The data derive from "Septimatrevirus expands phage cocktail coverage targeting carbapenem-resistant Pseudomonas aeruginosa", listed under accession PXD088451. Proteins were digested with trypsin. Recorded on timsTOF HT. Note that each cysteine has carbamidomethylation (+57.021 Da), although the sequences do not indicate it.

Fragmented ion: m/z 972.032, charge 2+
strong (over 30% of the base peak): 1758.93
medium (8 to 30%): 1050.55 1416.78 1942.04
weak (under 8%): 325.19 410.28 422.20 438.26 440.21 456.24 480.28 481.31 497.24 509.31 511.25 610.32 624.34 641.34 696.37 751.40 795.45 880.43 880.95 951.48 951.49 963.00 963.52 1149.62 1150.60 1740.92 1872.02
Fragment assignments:
ion	m/z
y4	480.28
y7	751.40
y8	880.43
y9	951.48
y10	1050.55
y11	1149.62
y18	1758.93
y19	1872.02
b5	438.26
b6	509.31
b7	624.34
y18-H2O	1740.92
a5	410.28
a6	481.31
prec-NH3++	963.52
PGVA internal	325.19
PGVAD internal	440.21
PGVADA internal	511.25
Candidate: ALPGVADAVVVAEEAAAYVK (0.99)
Elemental formula: C88H143N21O28
Matched intensity: 76%
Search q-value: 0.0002
Precursor neutral mass: 1942.049 Da